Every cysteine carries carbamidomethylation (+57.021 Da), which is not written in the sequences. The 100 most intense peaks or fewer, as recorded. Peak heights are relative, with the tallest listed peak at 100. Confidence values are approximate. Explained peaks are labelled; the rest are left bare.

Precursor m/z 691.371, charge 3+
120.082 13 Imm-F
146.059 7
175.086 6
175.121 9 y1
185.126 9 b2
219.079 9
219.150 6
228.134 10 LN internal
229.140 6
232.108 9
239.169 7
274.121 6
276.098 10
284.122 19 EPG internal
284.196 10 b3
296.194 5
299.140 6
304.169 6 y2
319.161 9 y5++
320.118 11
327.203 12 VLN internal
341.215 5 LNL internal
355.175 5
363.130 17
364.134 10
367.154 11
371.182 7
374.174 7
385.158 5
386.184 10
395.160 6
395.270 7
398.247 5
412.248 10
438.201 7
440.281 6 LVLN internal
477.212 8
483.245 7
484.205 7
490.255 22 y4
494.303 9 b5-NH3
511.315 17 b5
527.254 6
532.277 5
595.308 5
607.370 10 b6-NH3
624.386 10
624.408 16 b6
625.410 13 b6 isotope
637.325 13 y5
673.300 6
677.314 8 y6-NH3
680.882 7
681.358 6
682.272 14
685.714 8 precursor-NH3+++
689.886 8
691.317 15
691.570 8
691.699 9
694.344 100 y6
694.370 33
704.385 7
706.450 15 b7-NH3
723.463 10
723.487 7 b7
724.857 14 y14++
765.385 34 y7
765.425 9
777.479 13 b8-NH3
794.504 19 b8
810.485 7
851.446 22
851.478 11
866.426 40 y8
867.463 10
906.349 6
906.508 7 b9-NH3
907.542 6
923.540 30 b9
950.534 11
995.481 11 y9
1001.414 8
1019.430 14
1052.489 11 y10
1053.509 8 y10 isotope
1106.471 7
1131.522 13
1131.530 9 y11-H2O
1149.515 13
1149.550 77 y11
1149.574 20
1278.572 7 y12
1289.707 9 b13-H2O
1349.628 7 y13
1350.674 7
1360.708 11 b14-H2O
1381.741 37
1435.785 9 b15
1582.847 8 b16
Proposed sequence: ALVLNLVAEPGETAGFSVER
Confidence: almost certain, 99%
Could also be: n/a
Monoisotopic mass: 2071.0950 Da
Explained intensity: 54%
Backbone bonds with an ion: 16 of 19
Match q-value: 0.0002
Probably mixed in: FGDLVFDTVITR, charge 2, m/z 691.87; its peaks: b3 320.118, b5 532.277, y6 704.385, y7 851.446, y8 950.534

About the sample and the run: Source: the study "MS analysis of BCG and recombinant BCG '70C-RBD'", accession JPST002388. Digestion of the proteins employed trypsin. The peptides were measured on TripleTOF 5600.